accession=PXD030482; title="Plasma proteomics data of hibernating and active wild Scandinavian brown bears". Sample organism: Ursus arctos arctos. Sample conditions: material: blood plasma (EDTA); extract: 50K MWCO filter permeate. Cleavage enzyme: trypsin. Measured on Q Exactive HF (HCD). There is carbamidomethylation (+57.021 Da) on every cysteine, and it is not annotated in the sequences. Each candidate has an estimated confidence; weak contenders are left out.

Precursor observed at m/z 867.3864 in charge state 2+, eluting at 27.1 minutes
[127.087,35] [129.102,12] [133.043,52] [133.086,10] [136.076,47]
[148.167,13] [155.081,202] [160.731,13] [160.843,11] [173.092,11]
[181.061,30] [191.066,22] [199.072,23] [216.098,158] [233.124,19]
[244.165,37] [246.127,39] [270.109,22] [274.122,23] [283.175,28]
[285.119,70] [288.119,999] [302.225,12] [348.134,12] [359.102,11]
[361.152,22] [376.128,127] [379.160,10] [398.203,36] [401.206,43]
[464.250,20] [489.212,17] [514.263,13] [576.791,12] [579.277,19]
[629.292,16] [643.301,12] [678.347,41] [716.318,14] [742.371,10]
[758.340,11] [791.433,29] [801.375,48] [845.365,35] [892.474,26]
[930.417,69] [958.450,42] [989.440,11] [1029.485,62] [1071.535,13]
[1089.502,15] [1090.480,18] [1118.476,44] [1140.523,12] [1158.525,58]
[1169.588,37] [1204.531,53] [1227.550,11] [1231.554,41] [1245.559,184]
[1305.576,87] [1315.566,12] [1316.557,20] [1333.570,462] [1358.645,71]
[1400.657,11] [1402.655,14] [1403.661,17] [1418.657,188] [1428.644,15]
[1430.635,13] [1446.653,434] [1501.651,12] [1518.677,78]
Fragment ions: y2 at 191.066, y3 at 288.119, y4 at 401.206, y7 at 801.375, y8 at 930.417, y9 at 1029.485, y10 at 1158.525, y11 at 1245.559, y12 at 1358.645, y13 at 1518.677, b2 at 216.098, b3 at 376.128, b4 at 489.212, b9 at 1089.502, b10 at 1204.531, b11 at 1333.570, b12 at 1446.653, y3-H2O at 270.109, y10-H2O at 1140.523, y11-H2O at 1227.550, y13-NH3 at 1501.651, b2-NH3 at 199.072, b3-NH3 at 359.102, b11-H2O at 1315.566, b12-H2O at 1428.644, a3 at 348.134, a11 at 1305.576, a12 at 1418.657, int PG-CO at 127.087, int PG at 155.081, int CL-CO at 246.127, int CL at 274.122, int CLS at 361.152, int EVER at 514.263, Imm-C(cam) at 133.043
Candidate peptides:
  SQCLSEVERDELPGD, 99%
PTMs: only the fixed ones; Monoisotopic mass: 1732.7574 Da; Mass error: +0.5 ppm; Share of listed intensity explained: 81%; Order taken from the database: S1-Q2, G14-D15